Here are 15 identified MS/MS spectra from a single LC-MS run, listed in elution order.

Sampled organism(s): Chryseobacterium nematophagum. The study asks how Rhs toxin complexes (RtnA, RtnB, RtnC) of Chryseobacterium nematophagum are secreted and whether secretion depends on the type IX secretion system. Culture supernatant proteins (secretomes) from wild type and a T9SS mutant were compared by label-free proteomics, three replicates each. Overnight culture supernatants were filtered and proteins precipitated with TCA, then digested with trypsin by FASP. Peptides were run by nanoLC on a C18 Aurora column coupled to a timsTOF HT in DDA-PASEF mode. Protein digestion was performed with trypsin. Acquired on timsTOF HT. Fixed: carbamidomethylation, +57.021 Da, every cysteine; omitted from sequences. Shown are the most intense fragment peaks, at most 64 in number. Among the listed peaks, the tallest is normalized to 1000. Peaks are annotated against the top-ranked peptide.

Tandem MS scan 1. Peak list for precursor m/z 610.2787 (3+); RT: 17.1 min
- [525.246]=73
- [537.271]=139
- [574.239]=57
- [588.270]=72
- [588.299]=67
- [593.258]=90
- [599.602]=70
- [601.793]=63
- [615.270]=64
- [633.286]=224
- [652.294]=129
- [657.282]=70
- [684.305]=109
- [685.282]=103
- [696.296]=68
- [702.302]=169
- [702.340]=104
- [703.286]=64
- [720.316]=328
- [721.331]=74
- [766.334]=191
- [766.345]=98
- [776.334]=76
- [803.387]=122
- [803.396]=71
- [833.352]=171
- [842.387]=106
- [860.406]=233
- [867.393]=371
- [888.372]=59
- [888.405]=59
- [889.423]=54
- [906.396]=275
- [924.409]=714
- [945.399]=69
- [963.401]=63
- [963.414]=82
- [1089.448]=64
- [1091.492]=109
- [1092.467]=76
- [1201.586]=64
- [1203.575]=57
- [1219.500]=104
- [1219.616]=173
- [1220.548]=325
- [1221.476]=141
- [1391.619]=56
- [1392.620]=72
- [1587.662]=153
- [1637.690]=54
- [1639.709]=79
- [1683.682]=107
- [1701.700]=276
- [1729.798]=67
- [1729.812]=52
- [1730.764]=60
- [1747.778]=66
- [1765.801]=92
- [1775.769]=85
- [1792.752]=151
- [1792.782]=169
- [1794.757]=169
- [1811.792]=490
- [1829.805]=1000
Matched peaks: 537.271 (y4+), 588.299 (y5-CH4SO+), 615.270 (b6-NH3+), 652.294 (y5+), 702.302 (b7-NH3+), 702.340 (y6-CH4SO+), 766.345 (y6+), 803.387 (y7-CH4SO+), 833.352 (b15-NH3++), 860.406 (y8-CH4SO+), 867.393 (y7+), 888.372 (b8-NH3+), 906.396 (y8-H2O+), 924.409 (y8+), 945.399 (b9-NH3+), 1092.467 (y9-H2O+), 1220.548 (y11-CH4SO+), 1683.682 (y15-NH3+)
Rank 1: KNSSQSSWGTNDDM(+15.99)KK [90%]

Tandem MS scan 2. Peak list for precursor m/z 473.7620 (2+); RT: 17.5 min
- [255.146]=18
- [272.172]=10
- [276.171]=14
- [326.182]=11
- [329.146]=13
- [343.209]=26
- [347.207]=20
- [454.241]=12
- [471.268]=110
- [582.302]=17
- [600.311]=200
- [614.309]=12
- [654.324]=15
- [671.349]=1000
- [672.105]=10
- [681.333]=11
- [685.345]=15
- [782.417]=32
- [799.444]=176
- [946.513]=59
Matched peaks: 255.146 (y2-NH3+), 272.172 (y2+), 276.171 (b2+), 326.182 (y3-NH3+), 329.146 (int(AEQ)), 343.209 (y3+), 347.207 (b3+), 454.241 (y4-NH3+), 471.268 (y4+), 582.302 (y5-H2O+), 600.311 (y5+), 654.324 (y6-NH3+), 671.349 (y6+), 782.417 (y7-NH3+), 799.444 (y7+), 946.513 (p+)
Rank 1: FKAEQAPR [99%]

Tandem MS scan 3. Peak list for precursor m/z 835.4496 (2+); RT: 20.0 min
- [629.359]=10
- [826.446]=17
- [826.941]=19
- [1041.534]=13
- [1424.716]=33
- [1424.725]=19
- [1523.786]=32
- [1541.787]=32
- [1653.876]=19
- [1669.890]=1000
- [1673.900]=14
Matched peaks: 629.359 (b6+), 826.446 (y7+), 826.941 (p-NH3++), 1041.534 (y9+), 1424.716 (b13+), 1523.786 (b14+), 1541.787 (y14+), 1669.890 (p+)
Rank 1: KQTGTISQQLHSDVK [90%]

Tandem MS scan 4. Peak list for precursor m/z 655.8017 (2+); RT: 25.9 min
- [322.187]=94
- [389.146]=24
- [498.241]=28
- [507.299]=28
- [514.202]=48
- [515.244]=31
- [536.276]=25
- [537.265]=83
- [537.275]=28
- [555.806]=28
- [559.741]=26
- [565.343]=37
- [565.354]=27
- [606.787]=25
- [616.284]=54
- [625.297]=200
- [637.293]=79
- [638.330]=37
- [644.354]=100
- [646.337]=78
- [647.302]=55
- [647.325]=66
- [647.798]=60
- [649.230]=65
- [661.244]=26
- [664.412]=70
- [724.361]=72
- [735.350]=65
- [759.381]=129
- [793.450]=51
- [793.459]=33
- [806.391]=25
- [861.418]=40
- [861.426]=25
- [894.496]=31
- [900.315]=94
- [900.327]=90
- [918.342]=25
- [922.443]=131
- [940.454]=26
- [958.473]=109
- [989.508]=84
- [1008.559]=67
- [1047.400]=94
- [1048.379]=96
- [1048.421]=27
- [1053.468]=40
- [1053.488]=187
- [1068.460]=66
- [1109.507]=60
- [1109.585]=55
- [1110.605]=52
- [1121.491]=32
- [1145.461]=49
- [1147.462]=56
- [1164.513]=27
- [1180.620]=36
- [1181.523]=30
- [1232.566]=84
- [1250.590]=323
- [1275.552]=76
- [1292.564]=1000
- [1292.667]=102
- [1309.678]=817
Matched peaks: 389.146 (b3+), 507.299 (y4+), 644.354 (y5+), 649.230 (b5-H2O+), 759.381 (y6+), 900.327 (b7-H2O+), 918.342 (b7+), 922.443 (y7+), 1047.400 (b8-H2O+), 1048.379 (b8-NH3+), 1053.488 (y8+), 1147.462 (b9-NH3+), 1164.513 (y9-H2O+)
Rank 1: QEMYDHNFVK [99%]

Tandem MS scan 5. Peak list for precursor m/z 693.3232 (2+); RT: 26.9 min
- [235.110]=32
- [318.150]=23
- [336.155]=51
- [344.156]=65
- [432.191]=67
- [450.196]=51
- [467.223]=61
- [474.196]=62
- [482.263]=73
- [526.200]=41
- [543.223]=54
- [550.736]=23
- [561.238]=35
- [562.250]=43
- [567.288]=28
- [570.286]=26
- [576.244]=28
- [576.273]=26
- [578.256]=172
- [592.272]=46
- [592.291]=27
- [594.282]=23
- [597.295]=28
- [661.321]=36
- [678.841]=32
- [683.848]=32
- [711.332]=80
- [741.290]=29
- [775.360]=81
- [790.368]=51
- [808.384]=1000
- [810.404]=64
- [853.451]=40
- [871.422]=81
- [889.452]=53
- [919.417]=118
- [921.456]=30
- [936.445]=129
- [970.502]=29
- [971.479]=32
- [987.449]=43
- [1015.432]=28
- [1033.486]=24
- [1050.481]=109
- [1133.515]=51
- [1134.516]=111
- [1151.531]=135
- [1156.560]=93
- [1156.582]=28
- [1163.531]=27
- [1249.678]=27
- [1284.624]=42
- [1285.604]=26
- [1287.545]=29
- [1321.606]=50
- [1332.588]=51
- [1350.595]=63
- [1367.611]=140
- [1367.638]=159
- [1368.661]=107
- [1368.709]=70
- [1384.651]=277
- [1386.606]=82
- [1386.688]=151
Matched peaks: 235.110 (b2+), 318.150 (b3-H2O+), 336.155 (b3+), 344.156 (int(TNQ)), 432.191 (b4-H2O+), 450.196 (b4+), 474.196 (int(PNDF)), 482.263 (y4+), 561.238 (b5-NH3+), 576.273 (y10++), 578.256 (b5+), 597.295 (y5+), 711.332 (y6+), 790.368 (y7-H2O+), 808.384 (y7+), 919.417 (y8-NH3+), 936.445 (y8+), 1050.481 (y9+), 1133.515 (y10-H2O+), 1134.516 (y10-NH3+), 1151.531 (y10+)
Rank 1: SFTNQPNDFTSK [99%]

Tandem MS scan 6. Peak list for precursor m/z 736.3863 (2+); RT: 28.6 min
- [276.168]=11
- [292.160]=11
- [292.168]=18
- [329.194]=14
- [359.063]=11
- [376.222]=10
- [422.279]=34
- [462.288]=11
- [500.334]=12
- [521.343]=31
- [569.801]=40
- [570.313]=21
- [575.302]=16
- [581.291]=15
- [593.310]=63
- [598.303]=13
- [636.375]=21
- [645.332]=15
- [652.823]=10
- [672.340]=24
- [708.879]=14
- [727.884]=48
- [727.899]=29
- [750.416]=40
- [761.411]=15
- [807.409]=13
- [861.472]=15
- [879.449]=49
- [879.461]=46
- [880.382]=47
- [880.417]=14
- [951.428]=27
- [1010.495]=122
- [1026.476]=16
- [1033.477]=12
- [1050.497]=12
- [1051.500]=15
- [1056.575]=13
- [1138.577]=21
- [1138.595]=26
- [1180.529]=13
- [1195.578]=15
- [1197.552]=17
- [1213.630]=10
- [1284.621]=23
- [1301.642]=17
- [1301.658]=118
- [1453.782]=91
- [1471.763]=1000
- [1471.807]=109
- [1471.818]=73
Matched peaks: 422.279 (y3+), 521.343 (y4+), 569.801 (y9++), 575.302 (b5-H2O+), 593.310 (b5+), 636.375 (y5+), 727.884 (p-NH3++), 750.416 (y6+), 879.461 (y7+), 951.428 (b8+), 1010.495 (y8+), 1033.477 (b9-NH3+), 1050.497 (b9+), 1051.500 (b9+ iso1), 1138.595 (y9+), 1180.529 (b10-NH3+), 1197.552 (b10+), 1284.621 (y10-NH3+), 1301.658 (y10+), 1471.763 (p+)
Rank 1: GIYKMENDVFKK [99%]

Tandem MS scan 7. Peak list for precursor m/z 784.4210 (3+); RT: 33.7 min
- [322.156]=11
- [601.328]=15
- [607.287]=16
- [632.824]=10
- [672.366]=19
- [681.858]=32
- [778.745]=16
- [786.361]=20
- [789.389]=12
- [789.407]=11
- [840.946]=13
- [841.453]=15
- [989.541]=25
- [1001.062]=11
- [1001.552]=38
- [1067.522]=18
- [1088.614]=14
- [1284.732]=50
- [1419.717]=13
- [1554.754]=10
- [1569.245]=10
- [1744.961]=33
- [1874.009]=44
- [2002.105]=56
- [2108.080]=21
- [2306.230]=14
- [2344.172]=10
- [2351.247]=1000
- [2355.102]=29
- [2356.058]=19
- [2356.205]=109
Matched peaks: 322.156 (a2+), 601.328 (y6+), 607.287 (b4+), 672.366 (y7+), 681.858 (b12++), 778.745 (p-NH3+++), 989.541 (y10+), 1001.552 (y20++), 1067.522 (b9+), 1088.614 (y11+), 1284.732 (y13+), 1419.717 (b13+), 1744.961 (y18+), 1874.009 (y19+), 2002.105 (y20+), 2108.080 (b20+), 2351.247 (p+)
Rank 1: WYKESGSTKPVVGFIAGQTAPK [90%]

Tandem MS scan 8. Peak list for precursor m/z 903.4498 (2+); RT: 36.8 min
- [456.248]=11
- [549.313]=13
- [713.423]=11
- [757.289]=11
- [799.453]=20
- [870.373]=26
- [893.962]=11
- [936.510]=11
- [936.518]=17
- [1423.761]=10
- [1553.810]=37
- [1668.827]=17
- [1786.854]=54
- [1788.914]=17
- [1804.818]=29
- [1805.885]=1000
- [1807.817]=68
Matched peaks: 549.313 (y4+), 757.289 (b6+), 799.453 (y6+), 870.373 (b7+), 936.518 (y7+), 1553.810 (y12+), 1668.827 (y13+), 1805.885 (p+)
Rank 1: HDENNFIHHLVQFR [90%]

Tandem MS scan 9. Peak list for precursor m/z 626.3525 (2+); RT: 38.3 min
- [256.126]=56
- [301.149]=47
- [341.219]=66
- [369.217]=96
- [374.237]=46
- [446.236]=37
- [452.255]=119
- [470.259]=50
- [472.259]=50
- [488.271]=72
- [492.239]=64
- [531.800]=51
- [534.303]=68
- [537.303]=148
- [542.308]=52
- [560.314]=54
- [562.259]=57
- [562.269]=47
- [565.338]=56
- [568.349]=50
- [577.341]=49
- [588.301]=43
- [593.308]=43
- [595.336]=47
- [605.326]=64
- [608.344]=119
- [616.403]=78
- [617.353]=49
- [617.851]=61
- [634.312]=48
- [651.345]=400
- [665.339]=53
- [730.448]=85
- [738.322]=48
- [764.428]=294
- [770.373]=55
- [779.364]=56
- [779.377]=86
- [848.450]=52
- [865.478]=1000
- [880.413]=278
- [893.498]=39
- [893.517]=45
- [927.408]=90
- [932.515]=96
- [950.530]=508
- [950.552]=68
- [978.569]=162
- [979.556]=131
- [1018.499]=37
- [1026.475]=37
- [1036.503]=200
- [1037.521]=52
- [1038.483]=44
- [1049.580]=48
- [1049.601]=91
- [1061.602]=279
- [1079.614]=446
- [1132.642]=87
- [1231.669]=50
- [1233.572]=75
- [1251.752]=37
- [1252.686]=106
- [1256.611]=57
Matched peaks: 256.126 (b3-H2O+), 369.217 (b4-H2O+), 374.237 (y3+), 470.259 (b5-H2O+), 488.271 (b5+), 531.800 (y9-NH3++), 537.303 (y4+), 634.312 (y5-NH3+), 651.345 (y5+), 764.428 (y6+), 848.450 (y7-NH3+), 865.478 (y7+), 978.569 (y8+), 1061.602 (y9-H2O+), 1079.614 (y9+), 1132.642 (y10-H2O+)
Rank 1: TATLTLNYLNK [99%]

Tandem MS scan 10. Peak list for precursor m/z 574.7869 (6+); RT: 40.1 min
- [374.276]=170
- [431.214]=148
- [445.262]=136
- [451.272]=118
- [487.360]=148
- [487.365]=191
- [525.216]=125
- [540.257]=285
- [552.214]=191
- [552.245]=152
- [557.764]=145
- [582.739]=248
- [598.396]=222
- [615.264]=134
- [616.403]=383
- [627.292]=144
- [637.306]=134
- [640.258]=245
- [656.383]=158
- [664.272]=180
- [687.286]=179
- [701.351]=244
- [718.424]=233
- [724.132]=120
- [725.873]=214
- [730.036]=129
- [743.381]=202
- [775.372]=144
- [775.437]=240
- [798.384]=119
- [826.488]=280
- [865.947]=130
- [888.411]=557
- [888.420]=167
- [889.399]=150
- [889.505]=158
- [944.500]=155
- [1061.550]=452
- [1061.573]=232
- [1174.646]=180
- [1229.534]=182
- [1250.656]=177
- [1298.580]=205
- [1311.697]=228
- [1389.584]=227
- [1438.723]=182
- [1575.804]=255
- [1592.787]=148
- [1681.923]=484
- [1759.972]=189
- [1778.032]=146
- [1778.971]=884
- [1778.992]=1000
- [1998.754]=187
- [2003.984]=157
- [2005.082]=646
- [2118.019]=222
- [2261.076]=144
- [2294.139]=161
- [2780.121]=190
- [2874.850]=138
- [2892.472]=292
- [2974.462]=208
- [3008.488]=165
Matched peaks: 374.276 (y3+), 445.262 (y7++), 487.360 (y4+), 540.257 (int(PTGHF)), 552.214 (b4+), 598.396 (y5-H2O+), 616.403 (y5+), 637.306 (int(PTGHFP)), 718.424 (int(PLKEHL)), 889.505 (y7+), 1061.573 (y9+), 1174.646 (y10+), 1250.656 (y21++), 1311.697 (y11+), 1681.923 (y14+), 1778.992 (y15+), 2005.082 (y17+), 2892.472 (y25+)
Rank 1: LYCDPTGHFPHNPEPLKEHLGDICELVKK [90%]

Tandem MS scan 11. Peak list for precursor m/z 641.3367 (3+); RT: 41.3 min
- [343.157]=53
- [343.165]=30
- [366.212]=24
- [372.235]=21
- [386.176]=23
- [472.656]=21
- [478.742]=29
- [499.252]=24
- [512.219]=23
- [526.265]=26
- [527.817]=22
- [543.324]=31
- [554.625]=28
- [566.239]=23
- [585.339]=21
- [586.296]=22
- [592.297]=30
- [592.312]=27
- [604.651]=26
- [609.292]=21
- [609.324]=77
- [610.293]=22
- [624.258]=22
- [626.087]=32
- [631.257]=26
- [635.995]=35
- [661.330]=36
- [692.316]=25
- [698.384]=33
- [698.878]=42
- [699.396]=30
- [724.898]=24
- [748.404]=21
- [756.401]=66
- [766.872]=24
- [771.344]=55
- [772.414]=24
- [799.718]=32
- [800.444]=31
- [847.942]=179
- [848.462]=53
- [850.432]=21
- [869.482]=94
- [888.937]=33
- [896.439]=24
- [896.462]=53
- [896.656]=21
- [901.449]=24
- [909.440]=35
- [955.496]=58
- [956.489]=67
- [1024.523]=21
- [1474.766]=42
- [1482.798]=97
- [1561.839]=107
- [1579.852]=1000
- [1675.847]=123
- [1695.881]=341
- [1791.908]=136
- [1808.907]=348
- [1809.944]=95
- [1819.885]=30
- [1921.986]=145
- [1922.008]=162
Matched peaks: 343.165 (b3+), 526.265 (int(PSNLN)), 592.297 (y5-NH3+), 609.324 (y5+), 624.258 (b6-NH3+), 698.384 (y12++), 756.401 (y6+), 847.942 (y15++), 869.482 (y7+), 896.439 (y16-NH3++), 1482.798 (y13+), 1561.839 (y14-H2O+), 1579.852 (y14+), 1791.908 (y16-NH3+), 1808.907 (y16+), 1922.008 (p+)
Rank 1: INDPSNLNGKLFGYEIK [99%]

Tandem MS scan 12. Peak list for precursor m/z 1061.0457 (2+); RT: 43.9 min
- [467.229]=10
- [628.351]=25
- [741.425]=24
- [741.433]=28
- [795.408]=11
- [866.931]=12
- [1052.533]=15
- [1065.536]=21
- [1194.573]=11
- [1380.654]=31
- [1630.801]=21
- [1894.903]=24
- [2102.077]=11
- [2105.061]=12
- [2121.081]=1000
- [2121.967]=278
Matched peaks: 467.229 (y3+), 628.351 (b5+), 741.433 (b6+), 795.408 (y6+), 1052.533 (p-NH3++), 1065.536 (y9+), 1194.573 (y10+), 1380.654 (y11+), 1630.801 (y13+), 1894.903 (y15+), 2121.081 (p+)
Rank 1: ILYTHLWEGNVTQVYER [90%]

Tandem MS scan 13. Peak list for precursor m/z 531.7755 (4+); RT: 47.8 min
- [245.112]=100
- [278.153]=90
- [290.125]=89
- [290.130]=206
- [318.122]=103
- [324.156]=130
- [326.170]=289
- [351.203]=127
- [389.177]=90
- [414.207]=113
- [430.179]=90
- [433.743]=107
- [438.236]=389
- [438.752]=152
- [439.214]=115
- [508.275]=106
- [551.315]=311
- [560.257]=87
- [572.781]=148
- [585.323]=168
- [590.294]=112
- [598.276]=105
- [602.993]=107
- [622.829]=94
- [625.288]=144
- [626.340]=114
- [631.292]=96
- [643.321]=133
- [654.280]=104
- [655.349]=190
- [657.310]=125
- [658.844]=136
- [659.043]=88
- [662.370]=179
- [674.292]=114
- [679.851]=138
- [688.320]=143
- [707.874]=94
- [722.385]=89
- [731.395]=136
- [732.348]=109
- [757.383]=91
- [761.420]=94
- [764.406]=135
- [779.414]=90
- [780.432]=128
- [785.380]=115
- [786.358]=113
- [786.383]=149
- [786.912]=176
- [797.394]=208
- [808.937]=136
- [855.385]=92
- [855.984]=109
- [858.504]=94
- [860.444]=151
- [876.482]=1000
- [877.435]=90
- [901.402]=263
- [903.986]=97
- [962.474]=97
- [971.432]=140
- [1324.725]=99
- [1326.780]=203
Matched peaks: 290.130 (a2+), 318.122 (b2+), 326.170 (int(PDI)), 351.203 (y3+), 438.236 (y4+), 438.752 (y8++), 551.315 (y5+), 602.993 (y16+++), 662.370 (y12++), 722.385 (y13-NH3++), 761.420 (y7-H2O+), 876.482 (y8+), 903.986 (y16++)
Rank 1: MWAFQHFTAKPDIISFGK [90%]

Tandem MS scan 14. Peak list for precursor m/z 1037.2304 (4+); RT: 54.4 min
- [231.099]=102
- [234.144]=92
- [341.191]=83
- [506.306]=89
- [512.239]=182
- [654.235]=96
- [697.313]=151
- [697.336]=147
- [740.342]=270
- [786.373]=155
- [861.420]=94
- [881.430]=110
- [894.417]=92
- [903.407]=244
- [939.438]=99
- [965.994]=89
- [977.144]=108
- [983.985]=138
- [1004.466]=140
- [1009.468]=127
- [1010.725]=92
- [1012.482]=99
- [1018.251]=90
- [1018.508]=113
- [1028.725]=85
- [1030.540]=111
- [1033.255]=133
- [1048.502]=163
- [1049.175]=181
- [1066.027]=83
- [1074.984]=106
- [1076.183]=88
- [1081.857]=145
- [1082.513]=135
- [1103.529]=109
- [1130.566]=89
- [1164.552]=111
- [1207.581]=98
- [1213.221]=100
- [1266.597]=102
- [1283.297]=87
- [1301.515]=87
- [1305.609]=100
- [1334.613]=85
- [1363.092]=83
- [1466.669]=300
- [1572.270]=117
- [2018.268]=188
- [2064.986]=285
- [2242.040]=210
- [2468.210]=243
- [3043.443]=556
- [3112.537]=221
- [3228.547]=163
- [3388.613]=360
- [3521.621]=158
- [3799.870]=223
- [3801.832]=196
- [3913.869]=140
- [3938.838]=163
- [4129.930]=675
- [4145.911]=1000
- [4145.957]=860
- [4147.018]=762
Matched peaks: 234.144 (y2+), 512.239 (y4+), 697.313 (b12++), 740.342 (y6+), 861.420 (b23+++), 903.407 (y7+), 1004.466 (y8+), 1081.857 (b30+++), 1103.529 (y9+), 1266.597 (b34+++), 1572.270 (y28++), 2242.040 (b20+), 2468.210 (b22+), 3043.443 (b28+), 3388.613 (b31-H2O+), 3521.621 (b32+), 4145.957 (p+)
Rank 1: SETKYDHAANIYPSATLTYDLLNGSSTEVTYDLYDSK [90%]

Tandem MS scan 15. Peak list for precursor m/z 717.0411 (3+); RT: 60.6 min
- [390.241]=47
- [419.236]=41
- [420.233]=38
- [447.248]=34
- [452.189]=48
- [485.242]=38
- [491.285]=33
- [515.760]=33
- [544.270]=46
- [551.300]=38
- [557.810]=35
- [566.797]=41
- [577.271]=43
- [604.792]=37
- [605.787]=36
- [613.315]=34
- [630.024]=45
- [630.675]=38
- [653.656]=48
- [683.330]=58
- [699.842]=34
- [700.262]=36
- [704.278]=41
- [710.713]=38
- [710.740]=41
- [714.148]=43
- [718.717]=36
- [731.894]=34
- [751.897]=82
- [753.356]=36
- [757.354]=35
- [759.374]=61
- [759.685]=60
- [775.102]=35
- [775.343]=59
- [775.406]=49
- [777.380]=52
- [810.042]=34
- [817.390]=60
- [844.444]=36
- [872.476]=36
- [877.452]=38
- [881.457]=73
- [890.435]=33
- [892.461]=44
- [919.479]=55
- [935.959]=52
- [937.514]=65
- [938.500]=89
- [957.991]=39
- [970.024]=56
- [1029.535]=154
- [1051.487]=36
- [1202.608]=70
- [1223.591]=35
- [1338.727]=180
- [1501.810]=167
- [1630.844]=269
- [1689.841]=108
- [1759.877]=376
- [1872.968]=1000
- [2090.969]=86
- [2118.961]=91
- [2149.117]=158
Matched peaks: 390.241 (b3+), 890.435 (b7-H2O+), 892.461 (y7+), 1029.535 (y8+), 1338.727 (y11+), 1501.810 (y12+), 1630.844 (y13+), 1759.877 (y14+), 1872.968 (y15+), 2149.117 (p+)
Rank 1: YILEEYPIVHGWVFDLR [90%]